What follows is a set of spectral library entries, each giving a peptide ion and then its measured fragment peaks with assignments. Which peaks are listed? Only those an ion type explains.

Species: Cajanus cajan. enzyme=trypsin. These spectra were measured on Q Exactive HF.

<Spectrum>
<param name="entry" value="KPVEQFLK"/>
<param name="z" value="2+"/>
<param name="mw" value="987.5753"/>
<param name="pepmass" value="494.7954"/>
<mz_array>130.086 147.113 169.133 197.128 209.128 226.155 258.108 260.197 276.134 307.213 326.171 357.177 387.166 405.177 407.265 430.748 454.230 486.282 518.298 535.324 565.299 582.324 601.298 664.366 712.367 714.383 729.393 763.435 842.475 860.487</mz_array>
<intensity_array>29 30 28 17 6 6 7 10 6 8 24 8 10 10 14 13 29 6 7 13 10 11 28 33 6 10 23 38 9 100</intensity_array>
<ion>"y1-NH3" "y1" "int(PV-CO)" "int(PV)" "b2-NH3" "b2" "int(EQ)" "y2" "int(QF)" "b3-H2O" "int(PVE)" "int(VEQ)" "int(EQF-H2O)" "int(EQF)" "y3" "y7^2" "int(PVEQ)" "precursor-NH3^2" "y4-NH3" "y4" "b5-NH3" "b5" "int(PVEQF)" "y5" "b6-NH3" "int(PVEQFL)" "b6" "y6" "b7" "y7"</ion>
</Spectrum>
Match confidence: very strong

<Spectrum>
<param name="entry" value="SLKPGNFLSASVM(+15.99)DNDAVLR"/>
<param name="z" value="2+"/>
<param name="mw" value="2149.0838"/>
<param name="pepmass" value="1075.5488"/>
<mz_array>173.129 175.119 269.124 288.202 416.193 458.308 529.278 687.378 744.401 802.406 879.442 885.445 911.447 911.941 943.494 949.441 975.486 975.995 984.508 1043.553 1044.051 1071.541 1135.539 1142.579 1206.570 1229.612 1293.611 1342.699 1406.690 1489.769 1553.760 1660.821 1757.880 1821.883</mz_array>
<intensity_array>22 28 36 10 28 59 20 57 13 10 22 22 22 27 22 14 10 17 15 26 37 31 27 34 21 79 60 47 27 19 10 10 100 40</intensity_array>
<ion>"a2" "y1" "int(PGN)" "y2" "int(PGNF)" "y4" "int(PGNFL)" "y6" "b7" "y7" "y17-CH4SO^2" "y8-CH4SO" "y17^2" "y17^2 13C" "y18-CH4SO^2" "y8" "y18^2" "y18^2 13C" "y9-CH4SO" "precursor-CH4SO^2" "precursor-CH4SO^2 13C" "y10-CH4SO" "y10" "y11-CH4SO" "y11" "y12-CH4SO" "y12" "y13-CH4SO" "y13" "y14-CH4SO" "y14" "y16-CH4SO" "y17-CH4SO" "y17"</ion>
</Spectrum>
Match confidence: very strong

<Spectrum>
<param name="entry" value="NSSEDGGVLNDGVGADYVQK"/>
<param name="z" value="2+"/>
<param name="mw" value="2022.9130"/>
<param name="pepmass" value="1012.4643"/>
<mz_array>130.087 202.082 228.135 257.161 258.145 275.172 374.240 506.226 537.303 630.203 652.333 729.271 780.387 936.482 1051.508 1165.546 1278.631 1491.744</mz_array>
<intensity_array>21 46 20 20 46 17 51 15 72 15 41 16 100 90 28 74 78 46</intensity_array>
<ion>"y1-NH3" "b2" "int(LN)" "y2-H2O" "y2-NH3" "y2" "y3" "int(DYVQ)" "y4" "b7-NH3" "y5" "b8-NH3" "y7" "y9" "y10" "y11" "y12" "y15"</ion>
</Spectrum>
Match confidence: very strong